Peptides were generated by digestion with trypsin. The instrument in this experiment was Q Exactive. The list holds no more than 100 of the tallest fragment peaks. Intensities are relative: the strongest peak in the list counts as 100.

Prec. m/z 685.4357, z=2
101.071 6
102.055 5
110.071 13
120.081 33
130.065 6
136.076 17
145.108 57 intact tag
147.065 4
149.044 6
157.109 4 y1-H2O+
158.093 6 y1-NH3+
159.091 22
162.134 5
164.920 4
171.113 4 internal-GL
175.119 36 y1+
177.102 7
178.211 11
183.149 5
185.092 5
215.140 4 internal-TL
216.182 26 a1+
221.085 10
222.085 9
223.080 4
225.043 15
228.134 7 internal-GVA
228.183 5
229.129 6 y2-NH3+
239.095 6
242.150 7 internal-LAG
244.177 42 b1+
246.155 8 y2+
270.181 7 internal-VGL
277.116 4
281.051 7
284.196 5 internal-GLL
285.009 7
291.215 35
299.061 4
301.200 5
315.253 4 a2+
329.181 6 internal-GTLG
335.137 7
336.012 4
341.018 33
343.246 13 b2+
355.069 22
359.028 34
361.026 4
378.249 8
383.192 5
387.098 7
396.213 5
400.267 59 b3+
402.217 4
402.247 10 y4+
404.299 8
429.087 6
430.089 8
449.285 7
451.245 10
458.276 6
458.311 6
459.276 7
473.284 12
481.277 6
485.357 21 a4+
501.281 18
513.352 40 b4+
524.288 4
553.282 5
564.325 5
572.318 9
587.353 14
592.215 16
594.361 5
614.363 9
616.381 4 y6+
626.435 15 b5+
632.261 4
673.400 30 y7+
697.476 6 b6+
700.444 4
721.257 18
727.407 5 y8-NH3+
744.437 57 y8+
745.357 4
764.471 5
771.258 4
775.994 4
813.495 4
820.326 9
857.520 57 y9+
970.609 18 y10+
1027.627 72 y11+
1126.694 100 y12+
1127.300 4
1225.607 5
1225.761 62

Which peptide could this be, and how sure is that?
[iTRAQ4plex]-VVGLLAGTLGVAR - confident, 99%

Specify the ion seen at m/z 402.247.
The signal at m/z 402.247 is annotated y4+: the last 4 residues (GVAR), charge 1+.

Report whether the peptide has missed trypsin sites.
No, none.